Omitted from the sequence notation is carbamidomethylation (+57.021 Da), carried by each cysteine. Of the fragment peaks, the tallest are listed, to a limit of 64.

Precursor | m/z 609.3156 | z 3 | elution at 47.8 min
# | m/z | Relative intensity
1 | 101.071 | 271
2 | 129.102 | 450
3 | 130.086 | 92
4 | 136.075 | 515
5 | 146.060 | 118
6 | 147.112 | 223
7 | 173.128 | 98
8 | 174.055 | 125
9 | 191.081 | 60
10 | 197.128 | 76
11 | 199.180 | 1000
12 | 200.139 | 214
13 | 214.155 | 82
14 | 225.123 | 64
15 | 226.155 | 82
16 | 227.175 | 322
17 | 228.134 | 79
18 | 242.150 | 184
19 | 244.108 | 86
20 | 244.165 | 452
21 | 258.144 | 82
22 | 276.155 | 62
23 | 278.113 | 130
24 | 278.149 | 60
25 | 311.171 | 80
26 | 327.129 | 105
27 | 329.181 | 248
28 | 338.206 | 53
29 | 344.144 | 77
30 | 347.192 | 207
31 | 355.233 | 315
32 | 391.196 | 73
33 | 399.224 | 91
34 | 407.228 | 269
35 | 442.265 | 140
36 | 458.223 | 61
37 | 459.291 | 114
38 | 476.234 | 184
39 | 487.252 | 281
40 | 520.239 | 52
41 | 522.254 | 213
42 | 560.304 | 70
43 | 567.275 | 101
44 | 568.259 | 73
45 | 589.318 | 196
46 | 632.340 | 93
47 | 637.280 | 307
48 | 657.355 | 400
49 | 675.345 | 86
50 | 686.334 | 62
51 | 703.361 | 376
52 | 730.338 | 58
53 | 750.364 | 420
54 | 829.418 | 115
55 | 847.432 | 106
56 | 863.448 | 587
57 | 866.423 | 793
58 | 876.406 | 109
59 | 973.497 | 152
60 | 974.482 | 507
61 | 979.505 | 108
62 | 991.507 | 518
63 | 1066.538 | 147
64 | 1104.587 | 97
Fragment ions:
101.07: imm. Q
129.10: y1-H2O+
130.09: y1-NH3+
136.08: imm. Y
147.11: y1+
200.14: b2+
258.14: y2-H2O+
276.16: y2+
311.17: b3-H2O+
329.18: b3+
347.19: y3+
391.20: internal-IYN
442.27: b4+
458.22: y4-H2O+
476.23: y4+
520.24: internal-YNLE
589.32: y5+
632.34: b5+
686.33: y6-NH3+
703.36: y6+
829.42: b7-H2O+
847.43: b7+
866.42: y7+
979.51: y8+
1066.54: y9+
Peptide matches:
1) AKELW(kyn)QSIYNLEAEK, probability 90%
Formula: C82H128N20O27
Monoisotopic mass: 1824.9258 Da
Explained intensity: 38%
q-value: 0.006
Observed mass: 1824.925 Da
Order not shown by the fragments: A1-K2

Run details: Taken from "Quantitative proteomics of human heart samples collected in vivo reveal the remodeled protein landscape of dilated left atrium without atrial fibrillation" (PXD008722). Sample species: Homo sapiens. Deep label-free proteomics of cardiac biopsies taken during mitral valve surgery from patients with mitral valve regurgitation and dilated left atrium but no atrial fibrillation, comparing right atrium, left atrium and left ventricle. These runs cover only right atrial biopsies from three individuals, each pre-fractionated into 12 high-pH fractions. Conditions of this sample: material: right atrium biopsy; clinical group: mitral valve regurgitation; fraction: 2. The digest was prepared with trypsin. Instrument used: Q Exactive. Fragmentation used: HCD.